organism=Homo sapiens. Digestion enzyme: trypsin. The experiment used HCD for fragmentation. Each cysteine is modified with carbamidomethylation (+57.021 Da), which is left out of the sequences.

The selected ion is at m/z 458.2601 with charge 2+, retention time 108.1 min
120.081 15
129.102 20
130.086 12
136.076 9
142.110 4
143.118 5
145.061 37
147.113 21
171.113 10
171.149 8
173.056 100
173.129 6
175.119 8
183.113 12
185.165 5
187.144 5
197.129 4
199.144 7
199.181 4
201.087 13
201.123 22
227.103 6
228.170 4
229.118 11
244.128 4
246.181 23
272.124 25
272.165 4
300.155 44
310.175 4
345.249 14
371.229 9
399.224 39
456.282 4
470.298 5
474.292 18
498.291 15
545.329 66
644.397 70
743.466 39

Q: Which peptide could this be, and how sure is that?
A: [Carbamyl]-EVVAEVVK
Est. probability: 0.99

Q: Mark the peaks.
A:
- y1-H2O, 129.10
- y1-NH3, 130.09
- int VA-CO, 143.12
- a1, 145.06
- y1, 147.11
- int VA, 171.11
- int VV-CO, 171.15
- b1, 173.06
- int VV, 199.14
- int AE, 201.09
- int EV-CO, 201.12
- y2-H2O, 228.17
- int EV, 229.12
- a2, 244.13
- y2, 246.18
- b2, 272.12
- int VAE, 300.16
- y3, 345.25
- int VVAE, 399.22
- y4-H2O, 456.28
- y4, 474.29
- y5, 545.33
- y6, 644.40
- y7, 743.47

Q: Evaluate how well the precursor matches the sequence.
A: Using the theoretical m/z of 458.2609, one obtains an error of -1.8 ppm.